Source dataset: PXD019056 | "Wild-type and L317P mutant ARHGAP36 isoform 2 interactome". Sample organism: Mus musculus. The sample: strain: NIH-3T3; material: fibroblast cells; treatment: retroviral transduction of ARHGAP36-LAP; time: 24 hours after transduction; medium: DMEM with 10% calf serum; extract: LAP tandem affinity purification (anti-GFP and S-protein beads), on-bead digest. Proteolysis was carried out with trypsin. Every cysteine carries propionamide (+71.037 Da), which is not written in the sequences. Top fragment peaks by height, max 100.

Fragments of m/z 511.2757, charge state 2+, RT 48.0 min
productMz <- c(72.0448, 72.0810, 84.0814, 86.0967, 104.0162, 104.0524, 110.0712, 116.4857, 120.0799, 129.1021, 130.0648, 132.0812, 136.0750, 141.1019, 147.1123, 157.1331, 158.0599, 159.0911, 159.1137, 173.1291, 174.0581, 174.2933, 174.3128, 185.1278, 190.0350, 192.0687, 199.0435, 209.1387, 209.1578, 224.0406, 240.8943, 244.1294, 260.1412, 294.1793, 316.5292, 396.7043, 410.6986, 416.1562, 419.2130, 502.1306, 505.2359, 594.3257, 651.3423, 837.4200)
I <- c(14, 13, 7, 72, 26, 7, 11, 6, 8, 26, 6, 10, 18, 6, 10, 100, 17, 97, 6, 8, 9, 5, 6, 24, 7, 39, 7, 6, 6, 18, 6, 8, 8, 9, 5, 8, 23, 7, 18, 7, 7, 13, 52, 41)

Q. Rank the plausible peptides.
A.
- ALWGGDKFK - 99%

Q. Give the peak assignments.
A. 84.0814 Imm-K-NH3; 86.0967 Imm-L/I; 120.0799 Imm-F; 129.1021 y1-H2O; 147.1123 y1; 157.1331 a2; 159.0911 Imm-W; 185.1278 b2; 244.1294 int DK; 294.1793 y2; 410.6986 y7-NH3++; 416.1562 int WGGD; 419.2130 y7++; 594.3257 y5; 651.3423 y6; 837.4200 y7

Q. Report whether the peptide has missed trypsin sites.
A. The count is 1, after K7.

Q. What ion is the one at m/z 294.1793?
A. Ion: y2. m/z: 294.1793. Corresponds to the last 2 residues (FK), charge 1+.

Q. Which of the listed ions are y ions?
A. y1, y2, y5, y6 and y7.